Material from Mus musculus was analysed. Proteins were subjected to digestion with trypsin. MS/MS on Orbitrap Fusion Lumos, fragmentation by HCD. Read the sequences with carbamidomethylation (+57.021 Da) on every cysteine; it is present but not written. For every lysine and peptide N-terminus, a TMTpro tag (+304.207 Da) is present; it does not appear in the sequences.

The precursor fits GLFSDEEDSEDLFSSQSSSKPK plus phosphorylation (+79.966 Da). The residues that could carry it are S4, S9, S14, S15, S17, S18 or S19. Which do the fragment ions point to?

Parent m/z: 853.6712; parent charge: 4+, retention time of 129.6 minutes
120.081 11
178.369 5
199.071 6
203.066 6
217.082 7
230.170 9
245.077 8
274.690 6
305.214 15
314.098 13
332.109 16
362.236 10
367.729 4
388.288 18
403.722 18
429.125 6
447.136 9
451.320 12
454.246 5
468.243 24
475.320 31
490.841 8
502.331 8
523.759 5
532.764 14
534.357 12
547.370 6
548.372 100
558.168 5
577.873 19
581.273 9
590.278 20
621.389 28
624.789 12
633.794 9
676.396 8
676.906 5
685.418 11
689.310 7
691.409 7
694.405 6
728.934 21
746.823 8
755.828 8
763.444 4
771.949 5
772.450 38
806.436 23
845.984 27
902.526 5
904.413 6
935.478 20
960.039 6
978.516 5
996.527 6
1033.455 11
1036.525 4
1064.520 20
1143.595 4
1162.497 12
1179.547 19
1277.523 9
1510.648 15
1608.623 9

The fragment evidence, b6 at 1033.455, b7 at 1162.497 and b8 at 1277.523, agrees with S4 but not with S9. Judged by y9(2+) at 772.450, y10(2+) at 845.984 and b7 at 1162.497, the fit is to S4 and not to S14. Evidence: y8(2+) at 728.934, y9(2+) at 772.450 and y10(2+) at 845.984. Fits S4. Does not fit S15. The modification is located at S4, i.e. GLFS(ph)DEEDSEDLFSSQSSSKPK.

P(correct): 99%
Ions assigned: immonium F = 120.08, int SE-18 = 199.07, int DS = 203.07, int SE = 217.08, int DE = 245.08, y2(2+) = 274.69, tag ion = 305.21, int EDS-18 = 314.10, int EDS = 332.11, b1 = 362.24, int DSED = 447.14, y1 = 451.32, b2 = 475.32, y3(2+) = 490.84, y4(2+) = 534.36, y2 = 548.37, y5(2+) = 577.87, y6(2+) = 621.39, y7-17(2+) = 676.91, y7(2+) = 685.42, b4-98 = 691.41, int SSSK = 694.41, y8(2+) = 728.93, y9-18(2+) = 763.44, y9(2+) = 772.45, b5-98 = 806.44, y10(2+) = 845.98, y11(2+) = 902.53, b5 = 904.41, b6-98 = 935.48, y12(2+) = 960.04, b6 = 1033.46, b7-98 = 1064.52, b7 = 1162.50, b8-98 = 1179.55, b8 = 1277.52, b11-98 = 1510.65, b11 = 1608.62